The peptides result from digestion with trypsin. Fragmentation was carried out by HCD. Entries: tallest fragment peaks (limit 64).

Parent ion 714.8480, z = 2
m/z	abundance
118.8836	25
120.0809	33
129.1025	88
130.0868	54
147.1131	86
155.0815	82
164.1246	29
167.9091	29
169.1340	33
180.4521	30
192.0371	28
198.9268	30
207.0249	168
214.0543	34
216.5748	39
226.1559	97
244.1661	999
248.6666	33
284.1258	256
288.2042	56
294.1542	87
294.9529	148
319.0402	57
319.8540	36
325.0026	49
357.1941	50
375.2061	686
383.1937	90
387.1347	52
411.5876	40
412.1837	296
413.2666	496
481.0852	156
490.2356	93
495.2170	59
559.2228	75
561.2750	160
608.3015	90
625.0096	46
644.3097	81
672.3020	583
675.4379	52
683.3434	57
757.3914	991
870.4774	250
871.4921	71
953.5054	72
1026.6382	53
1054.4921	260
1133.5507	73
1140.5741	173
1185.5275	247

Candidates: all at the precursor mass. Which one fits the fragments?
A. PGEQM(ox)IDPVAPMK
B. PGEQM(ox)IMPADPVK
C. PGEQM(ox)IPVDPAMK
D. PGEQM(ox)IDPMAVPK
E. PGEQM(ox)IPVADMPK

Answer: E, PGEQM(ox)IPVADMPK. Per candidate, the matched b and y ions number 10 for A, 8 for B, 9 for C, 10 for D and 14 for E.

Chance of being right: 0.99
Labelled peaks: y1 +K = 147.11, y2 +P = 244.17, y3 +M = 375.21, y4 +D = 490.24, y5 +A = 561.28, y7 +PV = 757.39, y8 +I = 870.48, b2 +PG = 155.08, b3 +E = 284.13, b4 +Q = 412.18, b5 +M(ox) = 559.22, b6 +I = 672.30, b10 = 1054.49, b11 +M = 1185.53, y1-H2O = 129.10, y1-NH3 = 130.09, y2-H2O = 226.16, y3-H2O = 357.19, b5-CH4SO = 495.22, b6-CH4SO = 608.30, a6 = 644.31, int(PVAD) = 383.19